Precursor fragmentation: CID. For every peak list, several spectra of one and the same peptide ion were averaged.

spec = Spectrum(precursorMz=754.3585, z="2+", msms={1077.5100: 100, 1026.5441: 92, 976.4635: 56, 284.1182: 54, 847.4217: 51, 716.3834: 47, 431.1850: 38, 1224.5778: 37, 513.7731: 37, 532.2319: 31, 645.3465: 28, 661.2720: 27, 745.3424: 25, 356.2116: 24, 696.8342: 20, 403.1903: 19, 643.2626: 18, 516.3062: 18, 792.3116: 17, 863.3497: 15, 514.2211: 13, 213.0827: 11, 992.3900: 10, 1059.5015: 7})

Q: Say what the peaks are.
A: b_2 at 213.0827 | b_3 at 284.1182 | a_4 at 403.1903 | b_4 at 431.1850 | b_5-H2O at 514.2211 | y_4 at 516.3062 | b_5 at 532.2319 | b_6-H2O at 643.2626 | y_5 at 645.3465 | b_6 at 661.2720 | y_12++ at 696.8342 | y_6 at 716.3834 | p-H2O++ at 745.3424 | b_7 at 792.3116 | y_7 at 847.4217 | b_8 at 863.3497 | y_8 at 976.4635 | b_9 at 992.3900 | y_9-H2O at 1059.5015 | y_9 at 1077.5100 | y_10 at 1224.5778

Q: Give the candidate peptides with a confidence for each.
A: DPAFTEMAEQLQK, probability 99%

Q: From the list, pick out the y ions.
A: y4, y5, y6, y7, y8, y9, y10 and y12.